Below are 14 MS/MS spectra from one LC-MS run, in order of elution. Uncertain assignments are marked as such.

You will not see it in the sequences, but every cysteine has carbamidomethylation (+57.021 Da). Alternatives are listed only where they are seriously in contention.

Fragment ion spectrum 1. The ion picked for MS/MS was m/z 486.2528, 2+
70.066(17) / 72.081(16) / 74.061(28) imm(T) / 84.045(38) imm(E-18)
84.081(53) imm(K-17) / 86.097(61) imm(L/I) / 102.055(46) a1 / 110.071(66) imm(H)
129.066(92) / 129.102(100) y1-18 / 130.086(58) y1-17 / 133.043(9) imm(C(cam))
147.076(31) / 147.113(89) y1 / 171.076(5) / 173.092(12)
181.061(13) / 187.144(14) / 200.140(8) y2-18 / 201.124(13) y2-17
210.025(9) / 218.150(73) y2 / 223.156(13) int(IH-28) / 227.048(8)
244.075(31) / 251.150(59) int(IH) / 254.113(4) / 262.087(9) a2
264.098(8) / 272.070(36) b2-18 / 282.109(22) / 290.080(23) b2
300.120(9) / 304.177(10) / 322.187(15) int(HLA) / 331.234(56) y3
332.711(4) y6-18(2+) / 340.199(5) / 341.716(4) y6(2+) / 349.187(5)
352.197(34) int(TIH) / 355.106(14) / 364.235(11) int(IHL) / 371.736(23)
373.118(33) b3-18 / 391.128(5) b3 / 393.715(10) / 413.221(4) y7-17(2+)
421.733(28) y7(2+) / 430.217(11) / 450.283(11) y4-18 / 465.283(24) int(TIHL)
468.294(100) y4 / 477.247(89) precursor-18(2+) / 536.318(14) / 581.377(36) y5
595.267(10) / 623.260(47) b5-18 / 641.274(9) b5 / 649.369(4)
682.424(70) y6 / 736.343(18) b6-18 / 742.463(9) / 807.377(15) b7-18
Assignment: ECTIHLAK [0.99]
Mods: only the fixed ones
Elemental formula: C41H70N12O13S
Monoisotopic mass: 970.4906 Da
Explained intensity: 78%

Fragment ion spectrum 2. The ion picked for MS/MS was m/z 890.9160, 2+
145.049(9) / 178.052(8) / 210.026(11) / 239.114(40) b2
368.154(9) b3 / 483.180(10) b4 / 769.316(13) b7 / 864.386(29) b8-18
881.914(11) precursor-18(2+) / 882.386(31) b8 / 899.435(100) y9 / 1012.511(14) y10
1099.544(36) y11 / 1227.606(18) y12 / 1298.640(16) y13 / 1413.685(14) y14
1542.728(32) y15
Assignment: THEDAQSLPGNSANPSR [0.90]
Mods: none
Elemental formula: C71H113N25O29
Monoisotopic mass: 1779.8136 Da
Explained intensity: 93%

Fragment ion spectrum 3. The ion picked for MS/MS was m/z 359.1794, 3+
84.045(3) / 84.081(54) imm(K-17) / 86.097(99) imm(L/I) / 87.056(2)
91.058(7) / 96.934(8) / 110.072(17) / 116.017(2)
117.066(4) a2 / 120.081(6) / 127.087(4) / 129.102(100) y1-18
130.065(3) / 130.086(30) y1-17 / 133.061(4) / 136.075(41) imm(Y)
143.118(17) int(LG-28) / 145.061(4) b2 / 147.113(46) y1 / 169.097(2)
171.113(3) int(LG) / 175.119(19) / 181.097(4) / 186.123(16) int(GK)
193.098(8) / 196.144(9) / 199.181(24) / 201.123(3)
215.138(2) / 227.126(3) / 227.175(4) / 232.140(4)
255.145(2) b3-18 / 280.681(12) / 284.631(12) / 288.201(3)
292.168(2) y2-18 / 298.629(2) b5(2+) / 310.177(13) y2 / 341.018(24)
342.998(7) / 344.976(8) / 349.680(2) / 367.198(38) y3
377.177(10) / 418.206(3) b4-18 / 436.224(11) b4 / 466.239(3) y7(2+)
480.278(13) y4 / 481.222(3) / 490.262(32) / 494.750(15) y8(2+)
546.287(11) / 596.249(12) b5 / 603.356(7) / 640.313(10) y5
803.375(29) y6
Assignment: SGKYCLGYK [0.99]
Mods: only the fixed ones
Elemental formula: C48H74N12O14S
Monoisotopic mass: 1074.5168 Da
Explained intensity: 68%

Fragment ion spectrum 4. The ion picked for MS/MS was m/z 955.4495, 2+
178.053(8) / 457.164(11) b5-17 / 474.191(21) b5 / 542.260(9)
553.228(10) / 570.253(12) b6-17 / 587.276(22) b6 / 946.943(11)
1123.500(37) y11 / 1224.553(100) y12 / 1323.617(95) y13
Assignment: SSANNIVTGSTSSHMTTSK [0.60]

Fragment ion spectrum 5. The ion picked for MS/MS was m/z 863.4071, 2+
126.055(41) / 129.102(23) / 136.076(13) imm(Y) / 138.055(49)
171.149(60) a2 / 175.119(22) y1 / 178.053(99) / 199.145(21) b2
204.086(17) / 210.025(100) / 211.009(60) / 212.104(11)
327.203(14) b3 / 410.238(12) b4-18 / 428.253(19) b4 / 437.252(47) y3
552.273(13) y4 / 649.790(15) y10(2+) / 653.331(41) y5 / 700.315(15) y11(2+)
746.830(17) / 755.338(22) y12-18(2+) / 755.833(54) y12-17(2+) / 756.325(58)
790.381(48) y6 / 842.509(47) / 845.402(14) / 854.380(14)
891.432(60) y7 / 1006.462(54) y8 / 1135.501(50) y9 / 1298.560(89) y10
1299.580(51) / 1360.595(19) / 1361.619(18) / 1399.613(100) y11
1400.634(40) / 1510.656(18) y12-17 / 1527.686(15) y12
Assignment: VVQTYEDTHTDYVR [0.99]
Mods: none
Elemental formula: C75H112N20O27
Monoisotopic mass: 1724.8006 Da
Explained intensity: 54%

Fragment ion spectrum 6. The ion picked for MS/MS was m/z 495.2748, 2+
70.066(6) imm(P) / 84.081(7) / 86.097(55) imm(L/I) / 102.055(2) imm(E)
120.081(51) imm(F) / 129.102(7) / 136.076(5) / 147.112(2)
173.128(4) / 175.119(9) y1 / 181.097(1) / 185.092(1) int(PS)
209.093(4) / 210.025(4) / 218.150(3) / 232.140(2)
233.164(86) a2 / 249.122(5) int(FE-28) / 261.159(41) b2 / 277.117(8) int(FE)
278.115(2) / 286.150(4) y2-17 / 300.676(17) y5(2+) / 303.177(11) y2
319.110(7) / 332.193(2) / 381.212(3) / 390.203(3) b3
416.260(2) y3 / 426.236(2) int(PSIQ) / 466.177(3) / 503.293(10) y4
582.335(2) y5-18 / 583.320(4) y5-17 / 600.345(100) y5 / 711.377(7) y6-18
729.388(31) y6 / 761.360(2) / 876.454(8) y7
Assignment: LFEPSIQR [0.99]
Mods: none
Elemental formula: C45H72N12O13
Monoisotopic mass: 988.5342 Da
Explained intensity: 89%

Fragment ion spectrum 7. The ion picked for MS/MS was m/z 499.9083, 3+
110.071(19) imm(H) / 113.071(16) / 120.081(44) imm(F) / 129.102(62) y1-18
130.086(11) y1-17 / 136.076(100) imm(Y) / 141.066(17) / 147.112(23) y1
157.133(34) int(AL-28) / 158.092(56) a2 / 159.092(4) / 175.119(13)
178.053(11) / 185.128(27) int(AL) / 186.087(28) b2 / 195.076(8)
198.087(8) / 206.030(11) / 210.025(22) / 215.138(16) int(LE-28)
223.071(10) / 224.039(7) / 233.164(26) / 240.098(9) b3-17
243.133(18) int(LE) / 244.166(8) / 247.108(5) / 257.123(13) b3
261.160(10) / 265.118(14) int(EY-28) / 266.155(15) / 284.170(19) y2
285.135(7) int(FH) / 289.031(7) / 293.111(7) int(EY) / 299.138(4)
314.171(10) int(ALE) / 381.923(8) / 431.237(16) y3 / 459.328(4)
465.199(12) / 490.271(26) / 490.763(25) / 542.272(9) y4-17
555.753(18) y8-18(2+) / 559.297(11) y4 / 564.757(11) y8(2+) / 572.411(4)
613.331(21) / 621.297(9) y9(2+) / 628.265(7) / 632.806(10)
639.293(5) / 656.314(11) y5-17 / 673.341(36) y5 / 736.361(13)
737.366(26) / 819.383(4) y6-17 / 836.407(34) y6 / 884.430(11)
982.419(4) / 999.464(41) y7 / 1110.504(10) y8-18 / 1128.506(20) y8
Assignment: NAALEYYNQFHK [0.99]
Mods: none
Elemental formula: C69H96N18O20
Monoisotopic mass: 1496.7048 Da
Explained intensity: 66%

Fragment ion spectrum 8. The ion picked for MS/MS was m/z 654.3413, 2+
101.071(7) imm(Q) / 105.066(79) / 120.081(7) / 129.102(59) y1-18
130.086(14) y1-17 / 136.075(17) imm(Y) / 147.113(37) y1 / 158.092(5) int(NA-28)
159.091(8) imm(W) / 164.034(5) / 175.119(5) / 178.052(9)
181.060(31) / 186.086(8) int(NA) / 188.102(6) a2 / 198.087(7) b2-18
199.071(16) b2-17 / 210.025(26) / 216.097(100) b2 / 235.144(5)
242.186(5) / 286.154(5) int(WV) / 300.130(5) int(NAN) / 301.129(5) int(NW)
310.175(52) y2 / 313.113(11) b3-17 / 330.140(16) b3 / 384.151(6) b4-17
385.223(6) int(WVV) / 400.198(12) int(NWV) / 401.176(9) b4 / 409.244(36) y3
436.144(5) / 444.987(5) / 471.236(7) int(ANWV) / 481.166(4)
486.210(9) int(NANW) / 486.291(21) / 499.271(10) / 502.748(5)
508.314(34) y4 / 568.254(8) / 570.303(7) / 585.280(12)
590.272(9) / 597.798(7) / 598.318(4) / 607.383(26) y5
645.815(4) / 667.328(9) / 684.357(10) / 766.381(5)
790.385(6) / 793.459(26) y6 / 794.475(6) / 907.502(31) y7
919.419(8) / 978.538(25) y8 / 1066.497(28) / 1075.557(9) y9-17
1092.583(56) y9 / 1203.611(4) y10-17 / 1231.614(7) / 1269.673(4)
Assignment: SQNANWVVVYK [0.99]
Mods: none
Elemental formula: C60H90N16O17
Monoisotopic mass: 1306.6670 Da
Explained intensity: 65%

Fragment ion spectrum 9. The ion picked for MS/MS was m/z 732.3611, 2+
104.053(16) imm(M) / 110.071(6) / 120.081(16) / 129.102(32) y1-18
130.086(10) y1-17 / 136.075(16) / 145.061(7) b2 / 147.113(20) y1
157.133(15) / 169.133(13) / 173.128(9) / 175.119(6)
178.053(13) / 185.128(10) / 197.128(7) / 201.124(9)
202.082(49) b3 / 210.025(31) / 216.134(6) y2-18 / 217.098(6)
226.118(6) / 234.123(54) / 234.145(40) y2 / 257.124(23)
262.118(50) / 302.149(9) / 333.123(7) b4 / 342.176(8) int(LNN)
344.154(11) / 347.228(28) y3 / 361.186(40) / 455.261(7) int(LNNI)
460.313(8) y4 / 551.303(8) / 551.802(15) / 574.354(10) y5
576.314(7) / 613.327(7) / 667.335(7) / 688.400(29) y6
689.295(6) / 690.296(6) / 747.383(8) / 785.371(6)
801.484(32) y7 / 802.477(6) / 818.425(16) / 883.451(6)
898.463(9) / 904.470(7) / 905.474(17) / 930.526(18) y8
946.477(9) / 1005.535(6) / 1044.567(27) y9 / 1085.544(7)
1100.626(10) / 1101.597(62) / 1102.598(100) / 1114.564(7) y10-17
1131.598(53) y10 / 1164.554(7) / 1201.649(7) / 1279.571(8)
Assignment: SGGMSNELNNIISK [0.99]
Mods: none
Elemental formula: C59H102N18O23S
Monoisotopic mass: 1462.7086 Da
Explained intensity: 37%
Probably co-isolated: ALDSMQASLEAEAK (2+, m/z 732.36): 185.13 b2 | 747.38 y7 | 818.43 y8 | 946.48 y9 | 1164.55 y11

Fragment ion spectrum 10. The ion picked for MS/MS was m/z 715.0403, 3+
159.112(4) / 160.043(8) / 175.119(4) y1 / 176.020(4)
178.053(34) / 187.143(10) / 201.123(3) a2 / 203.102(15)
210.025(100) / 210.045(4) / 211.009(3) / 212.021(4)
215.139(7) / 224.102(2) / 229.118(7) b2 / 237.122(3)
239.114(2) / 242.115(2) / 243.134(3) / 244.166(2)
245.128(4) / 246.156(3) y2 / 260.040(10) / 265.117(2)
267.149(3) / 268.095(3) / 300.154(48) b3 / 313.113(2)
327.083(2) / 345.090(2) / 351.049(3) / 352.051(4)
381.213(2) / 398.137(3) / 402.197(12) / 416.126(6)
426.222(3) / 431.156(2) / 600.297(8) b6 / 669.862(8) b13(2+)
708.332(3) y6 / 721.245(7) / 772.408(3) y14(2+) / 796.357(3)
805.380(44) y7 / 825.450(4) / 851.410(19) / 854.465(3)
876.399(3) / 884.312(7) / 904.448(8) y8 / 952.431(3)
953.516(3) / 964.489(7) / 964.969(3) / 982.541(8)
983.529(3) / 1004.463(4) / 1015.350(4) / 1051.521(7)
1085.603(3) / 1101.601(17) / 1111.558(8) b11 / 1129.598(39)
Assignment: LDADGKPDLSVKVPFADEAR [0.90]
Mods: none
Elemental formula: C94H151N25O32
Monoisotopic mass: 2142.0957 Da
Explained intensity: 26%

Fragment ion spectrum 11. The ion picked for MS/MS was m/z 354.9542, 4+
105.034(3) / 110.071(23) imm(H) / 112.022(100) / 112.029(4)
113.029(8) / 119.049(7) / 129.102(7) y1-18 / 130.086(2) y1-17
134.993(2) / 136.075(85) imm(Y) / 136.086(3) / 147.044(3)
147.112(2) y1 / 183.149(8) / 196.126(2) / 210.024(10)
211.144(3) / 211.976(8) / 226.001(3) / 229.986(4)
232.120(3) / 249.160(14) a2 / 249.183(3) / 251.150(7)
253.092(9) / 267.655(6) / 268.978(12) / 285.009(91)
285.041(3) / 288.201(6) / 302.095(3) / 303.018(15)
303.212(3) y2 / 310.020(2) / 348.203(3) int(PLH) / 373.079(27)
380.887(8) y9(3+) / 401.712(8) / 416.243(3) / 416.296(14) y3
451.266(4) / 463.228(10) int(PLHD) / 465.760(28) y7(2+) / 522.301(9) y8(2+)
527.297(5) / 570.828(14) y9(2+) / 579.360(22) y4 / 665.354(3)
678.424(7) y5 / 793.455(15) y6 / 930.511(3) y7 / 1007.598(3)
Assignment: IYPLHDVYIRK [0.99]
Mods: none
Elemental formula: C68H105N17O16
Monoisotopic mass: 1415.7925 Da
Explained intensity: 42%

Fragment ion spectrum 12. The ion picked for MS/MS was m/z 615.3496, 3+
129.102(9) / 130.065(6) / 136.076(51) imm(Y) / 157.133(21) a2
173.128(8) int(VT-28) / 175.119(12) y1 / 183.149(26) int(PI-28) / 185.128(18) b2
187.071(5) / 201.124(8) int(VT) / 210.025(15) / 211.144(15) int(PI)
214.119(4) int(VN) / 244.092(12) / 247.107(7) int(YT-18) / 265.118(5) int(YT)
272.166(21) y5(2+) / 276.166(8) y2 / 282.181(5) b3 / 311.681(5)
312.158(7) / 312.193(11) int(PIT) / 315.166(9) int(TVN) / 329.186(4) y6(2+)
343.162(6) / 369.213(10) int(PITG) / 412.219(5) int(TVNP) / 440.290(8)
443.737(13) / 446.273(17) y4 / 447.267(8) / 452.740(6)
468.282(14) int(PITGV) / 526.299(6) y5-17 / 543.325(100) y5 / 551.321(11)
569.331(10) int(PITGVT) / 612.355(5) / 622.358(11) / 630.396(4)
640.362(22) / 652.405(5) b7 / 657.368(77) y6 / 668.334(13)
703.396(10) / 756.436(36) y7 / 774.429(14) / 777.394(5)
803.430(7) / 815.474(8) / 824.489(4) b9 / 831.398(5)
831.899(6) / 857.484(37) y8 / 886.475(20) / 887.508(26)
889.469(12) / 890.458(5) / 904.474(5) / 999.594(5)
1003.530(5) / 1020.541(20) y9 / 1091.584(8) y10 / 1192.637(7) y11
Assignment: LAPITGVTAYTVNPGITR [0.99]
Mods: none
Elemental formula: C83H138N22O25
Monoisotopic mass: 1843.0203 Da
Explained intensity: 66%

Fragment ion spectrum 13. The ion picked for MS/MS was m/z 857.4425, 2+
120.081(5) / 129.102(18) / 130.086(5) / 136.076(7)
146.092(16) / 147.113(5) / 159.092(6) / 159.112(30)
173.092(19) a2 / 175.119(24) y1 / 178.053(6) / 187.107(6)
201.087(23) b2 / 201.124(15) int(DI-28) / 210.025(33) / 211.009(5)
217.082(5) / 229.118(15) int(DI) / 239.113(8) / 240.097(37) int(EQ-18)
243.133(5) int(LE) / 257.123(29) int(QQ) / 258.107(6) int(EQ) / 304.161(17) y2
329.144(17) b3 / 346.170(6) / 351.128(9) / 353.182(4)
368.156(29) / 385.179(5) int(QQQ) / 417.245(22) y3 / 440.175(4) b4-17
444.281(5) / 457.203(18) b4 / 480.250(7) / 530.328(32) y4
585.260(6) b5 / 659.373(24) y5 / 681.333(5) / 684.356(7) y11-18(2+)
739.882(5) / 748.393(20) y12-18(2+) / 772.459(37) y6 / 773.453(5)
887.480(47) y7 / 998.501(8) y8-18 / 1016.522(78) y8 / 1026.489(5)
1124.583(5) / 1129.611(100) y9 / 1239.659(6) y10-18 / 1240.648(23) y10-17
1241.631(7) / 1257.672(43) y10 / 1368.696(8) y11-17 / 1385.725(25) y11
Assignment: AEQQQLEDIELLER [0.90]
Mods: none
Elemental formula: C72H120N20O28
Monoisotopic mass: 1712.8581 Da
Explained intensity: 75%

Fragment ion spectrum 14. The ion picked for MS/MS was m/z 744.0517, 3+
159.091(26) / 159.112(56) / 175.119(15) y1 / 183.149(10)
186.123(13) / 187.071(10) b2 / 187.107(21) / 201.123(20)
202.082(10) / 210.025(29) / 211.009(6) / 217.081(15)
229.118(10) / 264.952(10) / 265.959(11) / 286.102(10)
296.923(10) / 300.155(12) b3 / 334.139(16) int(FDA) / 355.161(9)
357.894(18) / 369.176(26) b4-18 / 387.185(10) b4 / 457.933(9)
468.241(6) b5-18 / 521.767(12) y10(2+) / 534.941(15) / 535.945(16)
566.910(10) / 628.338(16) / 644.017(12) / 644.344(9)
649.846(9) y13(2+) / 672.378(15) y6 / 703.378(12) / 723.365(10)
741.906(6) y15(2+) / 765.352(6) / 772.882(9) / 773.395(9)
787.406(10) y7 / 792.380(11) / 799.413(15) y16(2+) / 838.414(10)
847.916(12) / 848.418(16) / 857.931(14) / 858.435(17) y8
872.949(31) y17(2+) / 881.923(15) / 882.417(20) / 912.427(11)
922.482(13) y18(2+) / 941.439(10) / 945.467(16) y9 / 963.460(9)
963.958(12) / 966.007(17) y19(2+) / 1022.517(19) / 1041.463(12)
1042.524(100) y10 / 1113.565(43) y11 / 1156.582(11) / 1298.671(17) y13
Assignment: ADLSVFDALGKAPSADNVNVAR [0.99]
Mods: none
Elemental formula: C96H156N28O33
Monoisotopic mass: 2229.1390 Da
Explained intensity: 41%

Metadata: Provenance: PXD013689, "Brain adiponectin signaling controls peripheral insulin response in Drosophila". Origin (species): Drosophila melanogaster. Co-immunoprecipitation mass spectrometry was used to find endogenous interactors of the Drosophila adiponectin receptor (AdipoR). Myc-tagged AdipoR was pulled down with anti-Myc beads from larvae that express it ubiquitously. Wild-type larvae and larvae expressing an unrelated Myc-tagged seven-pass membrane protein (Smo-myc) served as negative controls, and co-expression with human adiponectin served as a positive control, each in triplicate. Anti-Myc µMACS immunoprecipitation from whole larval lysate, SDS elution, trypsin digestion, nanoLC-MS/MS on EASY-nLC 1000 with Q Exactive Plus; Mascot/Proline identification, spectral-count quantification with an edgeR negative-binomial test. Sample details: material: whole larvae lysate; extract: anti-Myc immunoprecipitation. Protease used: trypsin.